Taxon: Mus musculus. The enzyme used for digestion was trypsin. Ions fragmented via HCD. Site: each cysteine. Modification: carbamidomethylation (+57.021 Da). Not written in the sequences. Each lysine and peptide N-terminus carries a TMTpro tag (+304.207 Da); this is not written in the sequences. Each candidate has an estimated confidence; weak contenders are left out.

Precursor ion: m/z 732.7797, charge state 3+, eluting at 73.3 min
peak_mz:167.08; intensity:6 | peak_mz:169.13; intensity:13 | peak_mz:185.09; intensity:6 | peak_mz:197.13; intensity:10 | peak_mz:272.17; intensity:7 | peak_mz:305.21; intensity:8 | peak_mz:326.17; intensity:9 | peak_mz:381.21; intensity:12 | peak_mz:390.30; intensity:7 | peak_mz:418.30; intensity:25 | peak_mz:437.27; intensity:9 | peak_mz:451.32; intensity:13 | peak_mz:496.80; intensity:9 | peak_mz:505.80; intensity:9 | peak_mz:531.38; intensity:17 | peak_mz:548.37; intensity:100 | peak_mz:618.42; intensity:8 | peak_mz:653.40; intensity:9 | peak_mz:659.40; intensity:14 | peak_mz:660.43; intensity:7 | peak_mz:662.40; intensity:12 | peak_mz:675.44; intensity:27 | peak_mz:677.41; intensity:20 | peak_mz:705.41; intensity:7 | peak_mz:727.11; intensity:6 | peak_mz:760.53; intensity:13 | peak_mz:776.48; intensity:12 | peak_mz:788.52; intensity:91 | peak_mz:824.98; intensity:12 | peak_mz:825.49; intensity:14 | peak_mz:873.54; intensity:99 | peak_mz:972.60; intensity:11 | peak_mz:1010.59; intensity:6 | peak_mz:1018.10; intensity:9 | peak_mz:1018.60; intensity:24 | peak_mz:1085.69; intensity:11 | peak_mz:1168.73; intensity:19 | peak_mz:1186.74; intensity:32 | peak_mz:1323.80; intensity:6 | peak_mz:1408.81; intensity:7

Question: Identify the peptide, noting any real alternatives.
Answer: LISGLPSLTHPVEPK
Confidence in the match: almost certain, 99%

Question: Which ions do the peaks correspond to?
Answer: 167.08 internal-PS-H2O, 169.13 internal-PV-CO, 185.09 internal-PS, 197.13 internal-PV, 305.21 whole tag, 326.17 internal-PVE, 390.30 a1, 418.30 b1, 437.27 y5²⁺, 451.32 y1, 496.80 y6-H2O²⁺, 505.80 y6²⁺, 531.38 b2, 548.37 y2, 618.42 b3, 653.40 b10-H2O²⁺, 659.40 y3-H2O, 662.40 b10²⁺, 675.44 b4, 677.41 y3, 727.11 precursor-NH3³⁺, 760.53 a5, 776.48 y4, 788.52 b5, 824.98 b13²⁺, 825.49 b13²⁺+i, 873.54 y5, 972.60 b7, 1010.59 y6, 1085.69 b8, 1168.73 b9-H2O, 1186.74 b9, 1323.80 b10, 1408.81 y10

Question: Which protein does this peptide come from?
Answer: N-alpha-acetyltransferase 25, NatB auxiliary subunit (Naa25, Q8BWZ3), residues 696 to 710.

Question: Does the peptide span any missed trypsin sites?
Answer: Missed sites: 0.

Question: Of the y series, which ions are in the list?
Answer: y1, y2, y3, y4, y5, y6 and y10.

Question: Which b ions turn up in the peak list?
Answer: b1, b2, b3, b4, b5, b7, b8, b9, b10 and b13.